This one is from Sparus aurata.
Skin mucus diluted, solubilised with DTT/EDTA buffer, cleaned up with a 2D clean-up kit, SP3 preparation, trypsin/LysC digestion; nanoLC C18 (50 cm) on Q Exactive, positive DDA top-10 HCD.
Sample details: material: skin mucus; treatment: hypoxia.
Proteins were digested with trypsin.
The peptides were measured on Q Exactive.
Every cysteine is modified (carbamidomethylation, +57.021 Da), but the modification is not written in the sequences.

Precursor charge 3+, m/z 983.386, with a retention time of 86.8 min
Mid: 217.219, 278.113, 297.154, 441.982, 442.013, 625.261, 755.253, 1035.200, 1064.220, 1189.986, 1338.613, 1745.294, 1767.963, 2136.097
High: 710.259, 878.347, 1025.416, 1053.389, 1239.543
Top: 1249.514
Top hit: YNNYGCYCGFGGQGTPVDEVDQCCK
Conf.: low, 60%
Measured neutral mass: 2947.136 Da
Peak identities: 710.259 [y5] | 1053.389 [y8 +DEV] | 1249.514 [y10 +PV] | 625.261 [y10^2+] | 278.113 [b2 +YN]
Likely co-fragmented peptide: GCTM[Oxidation]YVTLFPCNECAK, charge 2, m/z 983.91; its peaks: 878.347 [y7] | 1025.416 [y8] | 1239.543 [y10] | 1338.613 [y11]